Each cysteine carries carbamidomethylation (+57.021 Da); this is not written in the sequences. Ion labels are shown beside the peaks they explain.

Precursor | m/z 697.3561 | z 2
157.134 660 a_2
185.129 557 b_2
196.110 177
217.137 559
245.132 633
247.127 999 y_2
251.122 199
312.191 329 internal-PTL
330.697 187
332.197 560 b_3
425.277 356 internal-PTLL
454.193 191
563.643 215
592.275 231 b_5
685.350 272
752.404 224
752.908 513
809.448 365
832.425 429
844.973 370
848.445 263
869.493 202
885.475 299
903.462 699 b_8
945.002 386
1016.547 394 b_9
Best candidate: ALFMEPTLLMLD (99%)
Modified residues: none; Calculated mass: 1392.7033 Da; Bonds covered: 6 of 11; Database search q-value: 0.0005; Neutral mass: 1392.698 Da; Peptide ends: one end was not made by the enzyme; Order taken from the database: A1-L2, M4-E5, P6-L8, L11-D12

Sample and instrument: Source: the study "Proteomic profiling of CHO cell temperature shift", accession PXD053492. Sample from Cricetulus griseus. Experimental condition: strain: CHO-K1 (monoclonal antibody producing); material: cells; medium: SFM-II; treatment: 37 °C (no shift). The protease used was trypsin. Instrument: Orbitrap Eclipse, HCD.